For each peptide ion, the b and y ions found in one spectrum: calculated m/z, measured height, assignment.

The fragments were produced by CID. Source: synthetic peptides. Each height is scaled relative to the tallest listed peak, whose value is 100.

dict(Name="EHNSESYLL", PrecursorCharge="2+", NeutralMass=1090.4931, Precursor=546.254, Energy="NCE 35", mz_values=[234.596, 245.186, 267.109, 299.117, 381.152, 408.249, 424.164, 468.184, 480.707, 481.733, 495.281, 597.226, 624.324, 684.258, 711.356, 825.399, 847.322, 960.406, 962.458], intensity_values=[0.1, 10.2, 0.4, 0.1, 0.4, 2.3, 5.8, 0.9, 100.0, 1.4, 2.7, 3.9, 0.3, 2.8, 0.4, 0.2, 27.2, 24.7, 0.5], ann=["b4^2", "y2", "b2", "b5^2", "b3", "y3", "b7^2", "b4", "b8^2", "y8^2", "y4", "b5", "y5", "b6", "y6", "y7", "b7", "b8", "y8"])

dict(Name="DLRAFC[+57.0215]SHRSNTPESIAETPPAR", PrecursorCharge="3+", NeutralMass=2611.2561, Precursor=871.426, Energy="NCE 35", mz_values=[271.158, 302.166, 343.209, 371.198, 382.181, 385.219, 440.262, 456.257, 471.256, 494.227, 541.309, 572.277, 584.304, 603.325, 670.352, 672.815, 691.849, 723.339, 735.365, 741.389, 763.356, 771.865, 813.416, 836.386, 850.388, 854.473, 879.902, 881.945, 925.461, 936.445, 941.505, 971.963, 987.447, 1005.477, 1036.484, 1070.548, 1079.011, 1087.008, 1114.529, 1135.535, 1143.548, 1167.600, 1184.061, 1192.580, 1219.579, 1230.580, 1268.648, 1344.623, 1382.691, 1445.670, 1469.723, 1542.723, 1625.824, 1762.883, 1942.919], intensity_values=[0.3, 0.4, 3.3, 1.9, 1.4, 7.7, 22.5, 5.1, 1.8, 4.1, 64.1, 9.6, 5.7, 6.0, 14.2, 11.3, 7.1, 10.5, 5.5, 27.0, 13.0, 3.5, 26.9, 42.3, 33.5, 52.0, 2.7, 7.9, 11.7, 4.4, 44.7, 16.2, 11.3, 19.5, 100.0, 15.3, 40.1, 9.3, 52.1, 6.5, 3.8, 46.9, 6.0, 2.3, 32.0, 2.0, 6.3, 1.4, 4.9, 0.2, 10.9, 0.3, 0.3, 0.2, 0.1], ann=["y5^2", "b5^2", "y3", "y7^2", "b6^2", "b3", "y4", "b4", "y9^2", "b8^2", "y5", "b9^2", "y11^2", "b5", "y6", "b11^2", "y13^2", "b12^2", "y14^2", "y7", "b6", "b13^2", "y15^2", "b14^2", "b7", "y8", "b15^2", "y16^2", "y17^2", "b16^2", "y9", "b17^2", "b8", "y18^2", "b18^2", "y10", "y19^2", "b19^2", "y20^2", "b20^2", "b9", "y11", "b21^2", "y21^2", "b22^2", "b10", "y12", "b11", "y13", "b12", "y14", "b13", "y15", "y16", "b17"])

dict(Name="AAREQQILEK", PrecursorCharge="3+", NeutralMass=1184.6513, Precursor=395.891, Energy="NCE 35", mz_values=[143.081, 147.113, 150.095, 195.123, 214.616, 251.665, 276.155, 278.646, 299.183, 315.695, 342.675, 379.724, 389.239, 399.217, 428.225, 444.245, 455.759, 502.324, 520.280, 522.296, 556.284, 557.814, 630.382, 684.342, 758.441, 797.426, 887.483, 910.510], intensity_values=[4.9, 6.9, 0.2, 1.1, 2.2, 6.0, 5.6, 13.5, 6.6, 3.1, 37.2, 2.8, 100.0, 0.2, 4.6, 2.9, 6.7, 51.4, 7.8, 42.5, 11.1, 23.3, 13.6, 11.1, 0.2, 1.9, 0.2, 0.4], ann=["b2", "y1", "b3^2", "y3^2", "b4^2", "y4^2", "y2", "b5^2", "b3", "y5^2", "b6^2", "y6^2", "y3", "b7^2", "b4", "y7^2", "b8^2", "y4", "b9^2", "y8^2", "b5", "y9^2", "y5", "b6", "y6", "b7", "y7", "b8"])

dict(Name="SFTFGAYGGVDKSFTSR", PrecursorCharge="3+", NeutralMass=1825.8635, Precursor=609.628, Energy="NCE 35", mz_values=[175.119, 182.103, 235.108, 262.151, 299.153, 336.155, 363.199, 363.201, 420.714, 470.248, 483.224, 498.759, 510.267, 527.270, 540.245, 597.299, 608.801, 615.793, 644.320, 659.309, 672.831, 725.394, 732.843, 746.365, 774.346, 783.367, 796.889, 831.367, 840.421, 870.423, 888.389, 987.457, 996.511, 1053.532, 1102.484, 1230.579, 1317.611], intensity_values=[0.1, 0.2, 8.3, 0.3, 0.3, 4.7, 5.2, 5.2, 1.2, 0.3, 1.8, 2.6, 2.5, 5.8, 0.7, 7.9, 1.0, 0.3, 6.4, 1.8, 18.4, 0.9, 1.3, 35.4, 0.7, 0.4, 100.0, 0.7, 0.8, 0.8, 0.1, 0.4, 0.1, 0.2, 0.4, 0.2, 0.1], ann=["y1", "y3^2", "b2", "y2", "y5^2", "b3", "y3", "y6^2", "y7^2", "y8^2", "b4", "y9^2", "y4", "y10^2", "b5", "y5", "y11^2", "b12^2", "y12^2", "b13^2", "y13^2", "y6", "b14^2", "y14^2", "b7", "b15^2", "y15^2", "b8", "y7", "y16^2", "b9", "b10", "y9", "y10", "b11", "b12", "b13"])

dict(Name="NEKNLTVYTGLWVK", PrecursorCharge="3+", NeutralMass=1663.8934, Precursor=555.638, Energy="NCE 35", mz_values=[216.634, 243.619, 244.093, 246.181, 273.176, 300.161, 350.685, 352.211, 372.188, 400.219, 432.261, 433.742, 481.751, 483.276, 486.231, 532.275, 533.800, 545.345, 590.342, 599.315, 602.366, 617.327, 647.364, 700.362, 703.414, 710.367, 711.411, 759.901, 775.932, 799.431, 866.477, 962.494, 965.545, 1063.542, 1066.593, 1120.563], intensity_values=[0.6, 1.9, 2.4, 2.1, 0.3, 0.4, 13.2, 4.9, 1.1, 11.4, 5.7, 31.7, 22.5, 10.3, 1.9, 35.6, 8.9, 8.1, 0.6, 4.7, 36.9, 6.2, 0.3, 14.1, 29.8, 7.4, 12.3, 15.4, 100.0, 25.5, 34.2, 2.8, 6.9, 0.1, 0.1, 0.3], ann=["y3^2", "b4^2", "b2", "y2", "y4^2", "b5^2", "b6^2", "y6^2", "b3", "b7^2", "y3", "y7^2", "b8^2", "y8^2", "b4", "b9^2", "y9^2", "y4", "y10^2", "b5", "y5", "b11^2", "y11^2", "b6", "y6", "b12^2", "y12^2", "b13^2", "y13^2", "b7", "y7", "b8", "y8", "b9", "y9", "b10"])

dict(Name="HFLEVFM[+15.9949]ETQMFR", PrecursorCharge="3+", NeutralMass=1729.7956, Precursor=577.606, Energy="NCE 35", mz_values=[175.119, 199.613, 227.118, 264.134, 285.135, 291.147, 313.668, 322.187, 341.671, 387.203, 398.219, 406.192, 453.228, 460.720, 479.710, 525.242, 527.261, 553.244, 581.286, 602.778, 626.330, 639.795, 667.299, 682.334, 705.315, 773.398, 778.849, 797.376, 811.377, 920.433, 958.412, 1049.476, 1105.480, 1150.524, 1278.582], intensity_values=[13.0, 1.0, 1.8, 0.8, 5.5, 4.2, 3.3, 55.6, 12.2, 22.6, 5.4, 4.7, 61.1, 95.1, 44.4, 41.3, 17.9, 51.0, 3.2, 5.9, 84.0, 57.4, 4.3, 35.7, 88.9, 100.0, 58.8, 3.3, 58.5, 12.0, 16.1, 8.1, 0.6, 1.4, 1.7], ann=["y1", "b3^2", "y3^2", "b4^2", "b2", "y4^2", "b5^2", "y2", "y5^2", "b6^2", "b3", "y6^2", "y3", "b7^2", "y7^2", "b8^2", "b4", "y8^2", "y4", "y9^2", "b5", "b10^2", "y10^2", "y5", "b11^2", "b6", "b12^2", "y12^2", "y6", "b7", "y7", "b8", "y8", "b9", "b10"])

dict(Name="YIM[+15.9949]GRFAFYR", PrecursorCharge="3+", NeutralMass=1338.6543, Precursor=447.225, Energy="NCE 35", mz_values=[175.119, 243.129, 277.155, 319.160, 338.182, 352.182, 424.190, 428.213, 430.232, 458.743, 485.251, 556.288, 588.803, 637.313, 703.356, 784.381, 855.418, 859.457, 916.479, 1002.487, 1063.514, 1165.550], intensity_values=[1.7, 1.3, 35.4, 5.2, 4.4, 1.3, 16.4, 15.6, 4.1, 100.0, 15.9, 10.5, 57.4, 1.5, 3.2, 0.6, 0.7, 0.1, 0.1, 0.1, 0.1, 0.1], ann=["y1", "y3^2", "b2", "b5^2", "y2", "y5^2", "b3", "b7^2", "y6^2", "y7^2", "y3", "y4", "y9^2", "b5", "y5", "b6", "b7", "y6", "y7", "b8", "y8", "b9"])

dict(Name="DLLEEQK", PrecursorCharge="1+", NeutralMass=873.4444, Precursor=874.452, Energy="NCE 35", mz_values=[275.171, 342.202, 404.214, 471.245, 533.257, 600.288, 646.341, 728.346, 759.425], intensity_values=[12.3, 10.5, 14.6, 18.2, 29.8, 24.4, 38.2, 13.3, 100.0], ann=["y2", "b3", "y3", "b4", "y4", "b5", "y5", "b6", "y6"])

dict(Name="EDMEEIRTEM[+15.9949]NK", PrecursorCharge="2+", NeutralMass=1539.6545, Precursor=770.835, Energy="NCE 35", mz_values=[245.077, 261.156, 376.117, 408.191, 454.237, 505.160, 518.758, 537.234, 567.243, 583.280, 634.202, 638.281, 648.800, 697.782, 706.313, 747.287, 794.383, 903.388, 907.467, 1004.435, 1036.509, 1133.478, 1165.552, 1280.513, 1296.592, 1394.556, 1411.619], intensity_values=[1.6, 4.4, 1.5, 6.4, 1.6, 2.6, 4.4, 2.2, 0.6, 3.7, 4.2, 6.1, 100.0, 2.7, 9.2, 2.9, 9.6, 8.4, 10.8, 2.6, 7.8, 13.7, 2.8, 5.7, 0.9, 5.3, 0.2], ann=["b2", "y2", "b3", "y3", "y7^2", "b4", "y8^2", "y4", "b9^2", "y9^2", "b5", "y5", "y10^2", "b11^2", "y11^2", "b6", "y6", "b7", "y7", "b8", "y8", "b9", "y9", "b10", "y10", "b11", "y11"])

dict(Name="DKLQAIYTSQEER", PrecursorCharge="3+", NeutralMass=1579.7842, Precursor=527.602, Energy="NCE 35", mz_values=[152.584, 175.119, 217.106, 243.140, 244.129, 278.658, 281.135, 304.162, 324.651, 335.200, 357.213, 375.175, 416.732, 433.204, 456.707, 467.256, 485.272, 510.772, 513.249, 548.767, 556.309, 561.263, 574.801, 612.796, 639.322, 648.295, 669.338, 669.393, 703.844, 733.386, 749.342, 832.456, 912.406, 933.504, 1020.536, 1025.490, 1096.527], intensity_values=[0.3, 6.4, 0.9, 1.2, 6.5, 1.7, 2.7, 26.6, 12.6, 37.6, 7.1, 43.4, 43.9, 39.1, 100.0, 57.5, 20.4, 42.3, 13.9, 13.9, 51.6, 47.7, 24.1, 2.7, 25.7, 64.5, 80.2, 80.2, 21.1, 0.5, 55.0, 26.8, 55.1, 7.3, 1.9, 0.1, 0.1], ann=["y2^2", "y1", "y3^2", "b4^2", "b2", "b5^2", "y4^2", "y2", "y5^2", "b6^2", "b3", "y6^2", "b7^2", "y3", "y7^2", "b8^2", "b4", "b9^2", "y8^2", "y9^2", "b5", "y4", "b10^2", "y10^2", "b11^2", "y5", "y11^2", "b6", "b12^2", "y12^2", "y6", "b7", "y7", "b8", "b9", "y8", "y9"])

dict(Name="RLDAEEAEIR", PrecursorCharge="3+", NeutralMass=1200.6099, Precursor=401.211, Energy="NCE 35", mz_values=[175.119, 209.126, 244.645, 270.192, 288.203, 293.153, 309.166, 357.674, 373.688, 385.219, 393.193, 409.206, 417.246, 456.257, 457.714, 488.283, 514.256, 523.262, 585.299, 617.325, 714.342, 785.379, 914.421], intensity_values=[26.5, 3.9, 25.7, 6.7, 32.7, 39.6, 23.2, 68.4, 6.5, 20.4, 100.0, 0.5, 70.0, 40.6, 22.2, 93.8, 6.8, 6.9, 58.0, 40.0, 24.2, 2.8, 1.2], ann=["y1", "y3^2", "y4^2", "b2", "y2", "b5^2", "y5^2", "b6^2", "y6^2", "b3", "b7^2", "y7^2", "y3", "b4", "b8^2", "y4", "b9^2", "y9^2", "b5", "y5", "b6", "b7", "b8"])

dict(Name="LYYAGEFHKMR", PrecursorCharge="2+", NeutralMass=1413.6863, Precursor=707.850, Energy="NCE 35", mz_values=[277.155, 306.159, 359.694, 424.216, 434.254, 440.218, 452.727, 488.245, 491.227, 511.255, 555.274, 568.277, 569.777, 571.313, 620.795, 651.308, 697.319, 718.382, 844.388, 847.424, 904.446, 975.483, 981.446, 1109.542, 1138.546, 1240.582, 1301.609], intensity_values=[11.4, 7.5, 1.6, 0.7, 12.1, 11.1, 8.3, 17.2, 0.6, 2.9, 1.3, 2.0, 100.0, 19.7, 1.0, 30.6, 3.0, 25.6, 2.6, 10.6, 54.7, 57.9, 7.6, 9.4, 36.7, 5.7, 0.6], ann=["b2", "y2", "y5^2", "y6^2", "y3", "b3", "y7^2", "y8^2", "b8^2", "b4", "b9^2", "b5", "y9^2", "y4", "b10^2", "y10^2", "b6", "y5", "b7", "y6", "y7", "y8", "b8", "b9", "y9", "b10", "y10"])